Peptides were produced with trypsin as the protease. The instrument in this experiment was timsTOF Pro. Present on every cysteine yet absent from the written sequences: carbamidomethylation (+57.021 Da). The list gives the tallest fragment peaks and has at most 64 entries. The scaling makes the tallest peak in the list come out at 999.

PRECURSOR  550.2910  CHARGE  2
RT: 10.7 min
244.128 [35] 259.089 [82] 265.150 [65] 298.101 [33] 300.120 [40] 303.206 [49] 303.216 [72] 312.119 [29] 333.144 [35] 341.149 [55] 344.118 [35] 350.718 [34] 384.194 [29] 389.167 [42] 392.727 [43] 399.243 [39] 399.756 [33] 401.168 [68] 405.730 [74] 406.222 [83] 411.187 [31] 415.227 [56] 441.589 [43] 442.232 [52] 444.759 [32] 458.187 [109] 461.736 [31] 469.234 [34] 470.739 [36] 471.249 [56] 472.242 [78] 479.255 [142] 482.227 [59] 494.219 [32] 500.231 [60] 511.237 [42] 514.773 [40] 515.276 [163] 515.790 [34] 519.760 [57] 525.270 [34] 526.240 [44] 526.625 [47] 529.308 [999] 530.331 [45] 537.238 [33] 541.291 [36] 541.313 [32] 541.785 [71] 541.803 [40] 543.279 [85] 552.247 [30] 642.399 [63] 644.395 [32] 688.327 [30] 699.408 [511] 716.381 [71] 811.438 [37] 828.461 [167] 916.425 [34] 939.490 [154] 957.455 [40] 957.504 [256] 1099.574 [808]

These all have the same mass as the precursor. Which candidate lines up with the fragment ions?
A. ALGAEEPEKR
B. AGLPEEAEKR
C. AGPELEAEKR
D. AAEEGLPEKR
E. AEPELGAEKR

AAEEGLPEKR, option D. Number of matched b and y ions: 4 for A, 2 for B, 2 for C, 10 for D and 2 for E.

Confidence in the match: 0.99
Labelled peaks: y2 at 303.216 | y4 at 529.308 | y5 at 642.399 | y6 at 699.408 | y7 at 828.461 | y8 at 957.504 | y8 2+ at 479.255 | y9 2+ at 514.773 | b4 at 401.168 | b5 at 458.187 | y3-NH3 at 415.227 | y7-NH3 at 811.438 | y7-H2O 2+ at 405.730 | y7-NH3 2+ at 406.222 | y8-H2O at 939.490 | y8-NH3 2+ at 470.739 | a3 at 244.128 | p-H2O 2+ at 541.291 | p-NH3 2+ at 541.785 | p at 1099.574